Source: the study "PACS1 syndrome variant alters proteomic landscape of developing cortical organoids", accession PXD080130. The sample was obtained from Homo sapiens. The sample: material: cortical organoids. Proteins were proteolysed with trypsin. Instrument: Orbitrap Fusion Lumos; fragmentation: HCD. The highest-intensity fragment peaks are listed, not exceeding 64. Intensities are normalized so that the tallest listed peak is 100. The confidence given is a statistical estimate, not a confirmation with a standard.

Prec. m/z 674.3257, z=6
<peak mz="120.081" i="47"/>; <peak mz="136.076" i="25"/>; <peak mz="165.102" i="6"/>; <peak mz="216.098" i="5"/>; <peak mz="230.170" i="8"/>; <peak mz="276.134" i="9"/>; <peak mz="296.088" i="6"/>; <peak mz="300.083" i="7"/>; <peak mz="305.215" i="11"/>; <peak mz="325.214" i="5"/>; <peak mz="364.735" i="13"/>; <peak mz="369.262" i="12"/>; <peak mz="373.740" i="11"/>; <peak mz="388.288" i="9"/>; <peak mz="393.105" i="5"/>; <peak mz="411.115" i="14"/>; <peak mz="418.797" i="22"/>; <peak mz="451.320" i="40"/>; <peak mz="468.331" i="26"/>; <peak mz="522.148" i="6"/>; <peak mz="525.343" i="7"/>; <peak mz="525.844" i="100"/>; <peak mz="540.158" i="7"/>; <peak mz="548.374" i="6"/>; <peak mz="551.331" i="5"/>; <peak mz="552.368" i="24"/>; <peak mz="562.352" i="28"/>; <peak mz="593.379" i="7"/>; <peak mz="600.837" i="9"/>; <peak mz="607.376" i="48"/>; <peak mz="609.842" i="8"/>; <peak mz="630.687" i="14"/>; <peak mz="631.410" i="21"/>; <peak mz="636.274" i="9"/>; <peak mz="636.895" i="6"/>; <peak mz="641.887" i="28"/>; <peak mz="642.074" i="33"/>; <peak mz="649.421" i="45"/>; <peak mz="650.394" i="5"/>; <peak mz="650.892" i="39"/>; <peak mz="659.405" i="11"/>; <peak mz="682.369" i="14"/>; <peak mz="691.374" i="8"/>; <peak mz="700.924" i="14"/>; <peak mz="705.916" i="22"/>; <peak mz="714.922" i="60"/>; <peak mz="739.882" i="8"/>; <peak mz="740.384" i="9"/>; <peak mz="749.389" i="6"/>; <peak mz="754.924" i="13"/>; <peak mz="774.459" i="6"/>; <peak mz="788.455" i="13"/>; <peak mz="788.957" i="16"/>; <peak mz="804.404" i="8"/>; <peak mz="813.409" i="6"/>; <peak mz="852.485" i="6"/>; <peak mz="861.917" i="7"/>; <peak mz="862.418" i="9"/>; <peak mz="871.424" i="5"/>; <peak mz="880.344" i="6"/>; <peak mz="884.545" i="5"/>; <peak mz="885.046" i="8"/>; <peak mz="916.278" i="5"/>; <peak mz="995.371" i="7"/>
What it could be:
* [TMTpro]-K[TMTpro]VVDYSQFQESDDADEDYGRDS[Phospho]GPPTK[TMTpro] | 90%
* [TMTpro]-K[TMTpro]VVDYSQFQES[Phospho]DDADEDYGRDSGPPTK[TMTpro] | 5%
Modifications: a TMTpro tag on the N-terminus, a TMTpro tag on K1, phosphorylation on S22 and a TMTpro tag on K27 | Elemental formula: C153[13C]21H266N37[15N]6O64P | Monoisotopic mass: 4039.9146 Da | Mass error: -1.0 ppm | Matched intensity: 71% | Backbone bonds with an ion: 13 of 26 | Residues the ladder does not order: E10-G23
Matched peaks under the best match: 120.081 = imm(F), 136.076 = imm(Y), 216.098 = int. SQ, 276.134 = int. QF, 305.215 = tag ion, 325.214 = y_3++, 364.735 = y_4-H2O++, 369.262 = b_1++, 373.740 = y_4++, 418.797 = b_2++, 451.320 = y_1, 468.331 = b_3++, 525.844 = b_4++, 552.368 = y_2, 600.837 = y_9-H3PO4++, 607.376 = b_5++, 631.410 = y_3-H2O, 641.887 = b_6-H2O++, 649.421 = y_3, 650.892 = b_6++, 682.369 = y_10-H3PO4++, 705.916 = b_7-H2O++, 714.922 = b_7++, 739.882 = y_11-H3PO4++, 740.384 = y_11-H3PO4++ iso1, 788.455 = b_8++, 788.957 = b_8++ iso1, 804.404 = y_12-H3PO4++, 852.485 = b_9++, 861.917 = y_13-H3PO4++, 862.418 = y_13-H3PO4++ iso1